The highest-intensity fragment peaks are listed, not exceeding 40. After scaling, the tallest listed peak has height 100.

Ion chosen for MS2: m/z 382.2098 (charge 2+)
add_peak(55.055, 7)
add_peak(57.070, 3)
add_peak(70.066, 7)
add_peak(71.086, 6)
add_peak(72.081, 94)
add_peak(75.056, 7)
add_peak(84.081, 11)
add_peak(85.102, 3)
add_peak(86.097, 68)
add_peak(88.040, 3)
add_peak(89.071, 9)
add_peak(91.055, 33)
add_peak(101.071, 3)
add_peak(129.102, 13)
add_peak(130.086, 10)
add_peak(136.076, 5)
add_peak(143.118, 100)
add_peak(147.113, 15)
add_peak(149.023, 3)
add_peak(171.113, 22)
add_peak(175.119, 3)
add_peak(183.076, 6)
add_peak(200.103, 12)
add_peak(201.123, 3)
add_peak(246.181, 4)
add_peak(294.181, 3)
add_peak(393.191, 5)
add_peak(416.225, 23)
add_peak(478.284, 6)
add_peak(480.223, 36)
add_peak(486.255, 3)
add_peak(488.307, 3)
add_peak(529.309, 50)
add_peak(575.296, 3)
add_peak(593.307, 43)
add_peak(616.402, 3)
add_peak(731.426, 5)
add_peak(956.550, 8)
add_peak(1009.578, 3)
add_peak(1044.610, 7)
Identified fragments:
y(1) +R: 175.12
y(3) +M(+15.99)A: 393.19
y(4) +S: 480.22
y(5) +L: 593.31
b(2) +GI: 171.11
y(4)-CH4SO: 416.23
y(5)-CH4SO: 529.31
y(5)-H2O: 575.30
a(2): 143.12
internal LS: 201.12
immonium L/I: 86.10
Proposed sequence: GILSM(+15.99)AR - 0.99
Monoisotopic mass: 762.4058 Da
Error: -1.0 ppm
Source protein: dolichyl-phosphooligosaccharide-protein glycotransferase (NVIE_025270, A0A060HUN4)
Residues: 837-843
Taxon: Nitrososphaera viennensis
Measured neutral mass: 762.405 Da
Residues the ladder does not order: G1-I2, M5-A6

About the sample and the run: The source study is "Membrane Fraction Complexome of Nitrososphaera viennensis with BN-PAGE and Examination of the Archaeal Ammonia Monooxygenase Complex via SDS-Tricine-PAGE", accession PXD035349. The sample comes from Nitrososphaera viennensis EN76. Protein digestion was performed with trypsin. Acquisition was done on Q Exactive HF. The software merged each recognised isotope cluster into one peak at charge 1.